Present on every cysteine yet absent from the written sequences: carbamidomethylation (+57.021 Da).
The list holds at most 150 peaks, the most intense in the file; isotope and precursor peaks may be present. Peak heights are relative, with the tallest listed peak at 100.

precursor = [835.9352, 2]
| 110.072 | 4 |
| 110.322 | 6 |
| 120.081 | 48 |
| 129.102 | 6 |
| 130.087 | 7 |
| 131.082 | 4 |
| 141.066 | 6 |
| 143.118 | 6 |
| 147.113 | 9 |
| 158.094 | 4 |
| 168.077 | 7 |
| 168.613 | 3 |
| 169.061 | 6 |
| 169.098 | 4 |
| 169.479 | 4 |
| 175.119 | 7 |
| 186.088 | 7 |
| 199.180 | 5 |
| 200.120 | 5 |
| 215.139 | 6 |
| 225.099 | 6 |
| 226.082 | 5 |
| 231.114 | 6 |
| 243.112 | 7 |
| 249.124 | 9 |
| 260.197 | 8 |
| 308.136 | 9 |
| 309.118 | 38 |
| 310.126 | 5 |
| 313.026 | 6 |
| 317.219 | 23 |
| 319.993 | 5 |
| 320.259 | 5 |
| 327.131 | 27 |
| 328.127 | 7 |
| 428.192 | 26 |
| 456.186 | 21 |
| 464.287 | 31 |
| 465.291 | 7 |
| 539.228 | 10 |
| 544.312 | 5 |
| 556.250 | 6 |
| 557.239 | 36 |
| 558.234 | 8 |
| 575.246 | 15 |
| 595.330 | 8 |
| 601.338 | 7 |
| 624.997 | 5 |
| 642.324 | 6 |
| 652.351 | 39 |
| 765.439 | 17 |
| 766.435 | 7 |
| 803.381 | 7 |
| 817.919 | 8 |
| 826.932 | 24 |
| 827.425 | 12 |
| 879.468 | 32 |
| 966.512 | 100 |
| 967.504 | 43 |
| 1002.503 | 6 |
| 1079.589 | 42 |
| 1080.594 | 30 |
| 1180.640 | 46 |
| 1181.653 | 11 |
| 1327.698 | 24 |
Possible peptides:
* QGGTFTISNLGMFGIK: 99%
PTMs: none
Calculated monoisotopic mass: 1669.8498 Da
Taxon: Homo sapiens
Neutral mass: 1669.856 Da
Fragment annotation: 120.081 [imm(F)], 129.102 [y1-H2O], 130.087 [y1-NH3], 147.113 [y1], 158.094 [a2], 168.077 [b2-H2O], 169.061 [b2-NH3], 186.088 [b2], 215.139 [internal TI], 225.099 [b3-H2O], 226.082 [b3-NH3], 231.114 [internal TF-H2O], 243.112 [b3], 249.124 [internal TF], 260.197 [y2], 317.219 [y3], 327.131 [b4-NH3], 464.287 [y4], 465.291 [y4+i], 575.246 [b6-NH3], 595.330 [y5], 652.351 [y6], 765.439 [y7], 826.932 [precursor-H2O^2], 879.468 [y8], 966.512 [y9], 1002.503 [b10-NH3], 1079.589 [y10], 1080.594 [y10+i], 1180.640 [y11], 1181.653 [y11+i], 1327.698 [y12]

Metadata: Species sampled: Homo sapiens. Fragmented using HCD.